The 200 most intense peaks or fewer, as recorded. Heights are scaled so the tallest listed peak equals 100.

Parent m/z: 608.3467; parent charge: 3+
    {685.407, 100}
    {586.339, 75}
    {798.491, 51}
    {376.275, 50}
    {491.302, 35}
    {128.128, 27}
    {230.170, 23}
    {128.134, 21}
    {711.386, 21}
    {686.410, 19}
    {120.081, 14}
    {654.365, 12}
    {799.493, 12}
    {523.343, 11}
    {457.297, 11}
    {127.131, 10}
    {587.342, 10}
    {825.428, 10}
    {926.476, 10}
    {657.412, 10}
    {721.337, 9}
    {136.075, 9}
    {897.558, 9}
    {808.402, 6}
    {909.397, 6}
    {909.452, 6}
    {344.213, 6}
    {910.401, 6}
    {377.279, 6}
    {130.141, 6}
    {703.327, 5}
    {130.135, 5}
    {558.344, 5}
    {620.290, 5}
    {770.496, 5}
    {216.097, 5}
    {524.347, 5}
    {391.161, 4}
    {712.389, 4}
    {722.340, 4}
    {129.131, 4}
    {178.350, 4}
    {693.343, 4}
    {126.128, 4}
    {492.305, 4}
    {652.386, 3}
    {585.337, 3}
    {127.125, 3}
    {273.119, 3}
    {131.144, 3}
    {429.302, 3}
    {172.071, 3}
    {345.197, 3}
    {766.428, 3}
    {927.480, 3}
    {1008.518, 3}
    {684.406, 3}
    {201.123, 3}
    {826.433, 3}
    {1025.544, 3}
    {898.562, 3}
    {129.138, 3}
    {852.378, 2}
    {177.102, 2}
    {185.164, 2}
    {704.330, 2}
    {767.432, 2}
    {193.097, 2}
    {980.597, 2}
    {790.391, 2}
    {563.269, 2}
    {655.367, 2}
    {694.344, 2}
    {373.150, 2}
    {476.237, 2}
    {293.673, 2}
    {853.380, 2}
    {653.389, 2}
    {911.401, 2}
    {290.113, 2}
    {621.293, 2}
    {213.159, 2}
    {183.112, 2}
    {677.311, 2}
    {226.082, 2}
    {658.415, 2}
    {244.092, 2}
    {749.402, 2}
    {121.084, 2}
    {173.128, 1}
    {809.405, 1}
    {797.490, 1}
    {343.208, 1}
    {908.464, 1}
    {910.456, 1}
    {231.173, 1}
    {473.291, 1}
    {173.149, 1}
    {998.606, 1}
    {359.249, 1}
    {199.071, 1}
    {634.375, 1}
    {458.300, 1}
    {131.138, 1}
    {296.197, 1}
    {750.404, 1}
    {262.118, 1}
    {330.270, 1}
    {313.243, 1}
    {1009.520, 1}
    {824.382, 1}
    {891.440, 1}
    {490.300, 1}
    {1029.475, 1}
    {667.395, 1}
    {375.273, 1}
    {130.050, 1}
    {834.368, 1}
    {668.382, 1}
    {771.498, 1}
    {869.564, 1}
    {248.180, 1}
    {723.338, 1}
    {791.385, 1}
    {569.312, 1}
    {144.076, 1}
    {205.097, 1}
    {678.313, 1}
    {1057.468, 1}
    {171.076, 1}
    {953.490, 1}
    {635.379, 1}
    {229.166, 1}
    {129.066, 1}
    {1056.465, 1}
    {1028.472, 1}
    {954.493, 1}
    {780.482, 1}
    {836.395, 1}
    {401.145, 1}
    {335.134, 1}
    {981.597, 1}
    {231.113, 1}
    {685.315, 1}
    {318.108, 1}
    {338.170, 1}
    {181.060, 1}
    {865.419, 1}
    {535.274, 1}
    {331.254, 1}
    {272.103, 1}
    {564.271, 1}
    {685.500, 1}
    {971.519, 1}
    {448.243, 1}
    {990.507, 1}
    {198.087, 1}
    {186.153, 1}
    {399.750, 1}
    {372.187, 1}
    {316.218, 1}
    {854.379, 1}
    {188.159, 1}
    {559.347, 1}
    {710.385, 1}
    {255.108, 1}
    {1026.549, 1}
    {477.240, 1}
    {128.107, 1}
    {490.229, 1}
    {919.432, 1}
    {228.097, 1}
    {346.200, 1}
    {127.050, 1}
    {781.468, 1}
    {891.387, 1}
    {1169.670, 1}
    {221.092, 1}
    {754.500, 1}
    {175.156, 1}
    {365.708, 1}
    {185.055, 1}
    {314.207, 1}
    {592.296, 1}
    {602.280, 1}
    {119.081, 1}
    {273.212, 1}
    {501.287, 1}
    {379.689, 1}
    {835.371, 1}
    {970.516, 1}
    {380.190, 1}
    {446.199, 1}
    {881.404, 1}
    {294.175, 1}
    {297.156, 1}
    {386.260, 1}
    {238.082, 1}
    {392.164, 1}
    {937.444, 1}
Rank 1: (tmt)-NLEVIVTNGYDK(tmt) 0.99
Formula: C76[13C]8H137N17[15N]2O25; Calculated monoisotopic mass: 1822.0242 Da; Cleavages seen: 11 of 11; Species: Homo sapiens
Peak annotations:
m/z 376.275: y1
m/z 491.302: y2
m/z 654.365: y3
m/z 711.386: y4
m/z 825.428: y5
m/z 926.476: y6
m/z 1025.544: y7
m/z 344.213: b1
m/z 457.297: b2
m/z 586.339: b3
m/z 685.407: b4
m/z 798.491: b5
m/z 897.558: b6
m/z 998.606: b7
m/z 1169.670: b9
m/z 359.249: y1-17
m/z 473.291: y2-18
m/z 808.402: y5-17
m/z 908.464: y6-18
m/z 909.452: y6-17
m/z 1008.518: y7-17
m/z 569.312: b3-17
m/z 667.395: b4-18
m/z 668.382: b4-17
m/z 780.482: b5-18
m/z 781.468: b5-17
m/z 980.597: b7-18
m/z 316.218: a1
m/z 429.302: a2
m/z 558.344: a3
m/z 657.412: a4
m/z 770.496: a5
m/z 869.564: a6
m/z 144.076: int(NG-28)
m/z 172.071: int(NG)
m/z 173.128: int(VT-28)
m/z 183.112: int(VT-18)
m/z 185.164: int(VI-28)
m/z 193.097: int(GY-28)
m/z 198.087: int(TN-18)
m/z 201.123: int(VT)
m/z 213.159: int(VI)
m/z 216.097: int(TN)
m/z 221.092: int(GY)
m/z 255.108: int(TNG-18)
m/z 273.119: int(TNG)
m/z 296.197: int(IVT-18)
m/z 314.207: int(IVT)
m/z 335.134: int(NGY)
m/z 372.187: int(VTNG)
m/z 136.075: imm. Y
m/z 230.170: whole tag
m/z 126.128: reporter ion
m/z 127.125: reporter ion
m/z 127.131: reporter ion
m/z 128.128: reporter ion
m/z 128.134: reporter ion
m/z 129.131: reporter ion
m/z 129.138: reporter ion
m/z 130.135: reporter ion
m/z 130.141: reporter ion
m/z 131.138: reporter ion
m/z 131.144: reporter ion
m/z 231.173: whole tag 13C
m/z 377.279: y1 13C
m/z 458.300: b2 13C
m/z 492.305: y2 13C
m/z 559.347: a3 13C
m/z 587.342: b3 13C
m/z 655.367: y3 13C
m/z 658.415: a4 13C
m/z 686.410: b4 13C
m/z 712.389: y4 13C
m/z 771.498: a5 13C
m/z 799.493: b5 13C
m/z 809.405: y5-17 13C
m/z 826.433: y5 13C
m/z 898.562: b6 13C
m/z 910.456: y6-17 13C
m/z 927.480: y6 13C
m/z 981.597: b7-18 13C
m/z 1009.520: y7-17 13C
m/z 1026.549: y7 13C

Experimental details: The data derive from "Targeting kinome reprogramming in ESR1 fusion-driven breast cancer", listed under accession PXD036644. The study covers Homo sapiens and Mus musculus. Recorded for this sample: material: patient-derived xenograft tumor; clinical group: ER-positive breast cancer; fraction: 05. Protease used: trypsin. Instrument: LTQ Orbitrap, HCD.